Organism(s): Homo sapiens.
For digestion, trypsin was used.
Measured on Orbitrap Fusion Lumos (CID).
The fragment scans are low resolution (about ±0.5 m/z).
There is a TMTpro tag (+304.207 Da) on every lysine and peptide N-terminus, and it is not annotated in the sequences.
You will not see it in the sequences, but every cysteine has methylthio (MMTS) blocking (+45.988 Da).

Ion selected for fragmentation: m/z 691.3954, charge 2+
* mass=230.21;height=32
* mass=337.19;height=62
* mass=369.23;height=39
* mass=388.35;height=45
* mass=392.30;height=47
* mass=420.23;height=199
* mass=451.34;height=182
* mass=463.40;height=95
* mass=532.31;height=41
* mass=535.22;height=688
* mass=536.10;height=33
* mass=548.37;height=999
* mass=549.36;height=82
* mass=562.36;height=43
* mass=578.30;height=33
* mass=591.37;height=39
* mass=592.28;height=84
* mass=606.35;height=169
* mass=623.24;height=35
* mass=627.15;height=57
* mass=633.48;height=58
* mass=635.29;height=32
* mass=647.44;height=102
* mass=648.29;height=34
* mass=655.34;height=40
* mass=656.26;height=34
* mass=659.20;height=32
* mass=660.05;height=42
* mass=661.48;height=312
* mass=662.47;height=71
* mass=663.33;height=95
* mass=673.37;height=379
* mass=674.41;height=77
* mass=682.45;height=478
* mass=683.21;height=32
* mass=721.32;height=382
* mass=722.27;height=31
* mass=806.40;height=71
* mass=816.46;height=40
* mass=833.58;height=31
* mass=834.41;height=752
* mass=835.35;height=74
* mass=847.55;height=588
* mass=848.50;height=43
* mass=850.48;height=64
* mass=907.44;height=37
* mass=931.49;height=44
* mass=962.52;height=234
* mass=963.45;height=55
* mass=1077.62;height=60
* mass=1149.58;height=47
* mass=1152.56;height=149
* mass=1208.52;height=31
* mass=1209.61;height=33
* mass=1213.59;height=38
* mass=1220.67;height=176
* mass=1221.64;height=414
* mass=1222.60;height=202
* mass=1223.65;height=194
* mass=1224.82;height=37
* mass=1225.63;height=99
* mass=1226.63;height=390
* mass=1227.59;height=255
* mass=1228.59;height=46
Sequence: DDGELPK (prob. 0.99)
Modifications: only the fixed ones
Elemental formula: C48[13C]14H102N10[15N]4O20
Monoisotopic mass: 1380.7746 Da
Intensity explained: 58%
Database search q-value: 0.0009
Neutral mass: 1380.776 Da
Annotated peaks: [(392.30, "a1"), (420.23, "b1"), (451.34, "y1"), (535.22, "b2"), (536.10, "b2 isotope"), (548.37, "y2"), (549.36, "y2 isotope"), (592.28, "b3"), (661.48, "y3"), (662.47, "y3 isotope"), (682.45, "precursor-H2O²⁺"), (721.32, "b4"), (722.27, "b4 isotope"), (806.40, "a5"), (816.46, "b5-H2O"), (834.41, "b5"), (835.35, "b5 isotope"), (847.55, "y5"), (848.50, "y5 isotope"), (931.49, "b6"), (962.52, "y6"), (963.45, "y6 isotope")]